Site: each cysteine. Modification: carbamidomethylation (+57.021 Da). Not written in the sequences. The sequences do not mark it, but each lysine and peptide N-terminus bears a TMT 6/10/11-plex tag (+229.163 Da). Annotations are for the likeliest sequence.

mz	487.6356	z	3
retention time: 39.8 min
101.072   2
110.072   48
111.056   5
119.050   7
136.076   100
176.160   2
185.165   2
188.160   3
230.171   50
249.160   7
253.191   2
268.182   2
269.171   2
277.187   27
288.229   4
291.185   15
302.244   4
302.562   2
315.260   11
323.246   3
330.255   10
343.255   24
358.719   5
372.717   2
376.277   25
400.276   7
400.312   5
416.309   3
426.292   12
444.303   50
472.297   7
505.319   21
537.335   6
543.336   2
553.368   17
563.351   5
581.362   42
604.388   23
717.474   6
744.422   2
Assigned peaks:
376.277  y1 +K
505.319  y2 +E
604.388  y3 +V
717.474  y4 +I
343.255  b1 +I
444.303  b2 +T
581.362  b3 +H
291.185  b3++
744.422  b4 +Y
372.717  b4++
426.292  b2-H2O
563.351  b3-H2O
315.260  a1
416.309  a2
553.368  a3
110.072  H immonium
136.076  Y immonium
230.171  intact tag
Top candidate: ITHYIVEK (firm)
PTMs: only the fixed ones
Chemical formula: C63[13C]8H115N13[15N]2O17
Calculated mass: 1459.8804 Da
Matched intensity: 80%
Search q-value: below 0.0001

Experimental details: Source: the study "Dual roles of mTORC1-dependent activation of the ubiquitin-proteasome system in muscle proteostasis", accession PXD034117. The sample analysed here came from Mus musculus. Digestion was done with trypsin. Data acquired on Q Exactive HF.